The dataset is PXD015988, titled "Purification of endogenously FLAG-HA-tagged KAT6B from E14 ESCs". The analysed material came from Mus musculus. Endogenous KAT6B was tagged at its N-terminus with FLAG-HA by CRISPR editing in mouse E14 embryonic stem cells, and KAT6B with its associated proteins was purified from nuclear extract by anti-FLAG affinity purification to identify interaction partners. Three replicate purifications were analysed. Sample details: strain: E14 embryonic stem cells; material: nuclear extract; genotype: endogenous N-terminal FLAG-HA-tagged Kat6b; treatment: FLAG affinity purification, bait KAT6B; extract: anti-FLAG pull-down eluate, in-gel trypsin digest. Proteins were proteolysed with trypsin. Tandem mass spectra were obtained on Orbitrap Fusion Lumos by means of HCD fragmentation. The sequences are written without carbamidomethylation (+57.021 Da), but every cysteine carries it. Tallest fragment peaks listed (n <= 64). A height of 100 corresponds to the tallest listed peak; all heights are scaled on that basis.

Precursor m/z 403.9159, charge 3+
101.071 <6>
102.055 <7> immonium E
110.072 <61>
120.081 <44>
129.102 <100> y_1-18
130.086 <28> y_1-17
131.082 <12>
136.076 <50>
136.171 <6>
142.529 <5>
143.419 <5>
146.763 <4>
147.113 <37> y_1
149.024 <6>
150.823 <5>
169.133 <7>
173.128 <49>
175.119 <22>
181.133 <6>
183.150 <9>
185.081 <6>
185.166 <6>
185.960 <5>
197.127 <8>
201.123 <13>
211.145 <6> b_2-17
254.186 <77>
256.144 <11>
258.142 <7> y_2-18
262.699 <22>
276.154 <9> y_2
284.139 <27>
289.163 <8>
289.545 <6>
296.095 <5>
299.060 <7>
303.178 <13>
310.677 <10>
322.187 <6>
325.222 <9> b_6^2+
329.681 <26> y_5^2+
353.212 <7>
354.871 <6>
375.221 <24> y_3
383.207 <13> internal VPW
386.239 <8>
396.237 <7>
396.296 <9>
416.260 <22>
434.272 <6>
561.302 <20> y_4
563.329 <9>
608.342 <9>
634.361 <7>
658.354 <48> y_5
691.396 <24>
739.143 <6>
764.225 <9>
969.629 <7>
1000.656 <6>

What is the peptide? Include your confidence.
KVKPVPWVEK [secure, 99%]

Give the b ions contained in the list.
b6.

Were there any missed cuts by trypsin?
Cleavage did not occur after K1; the total is 1.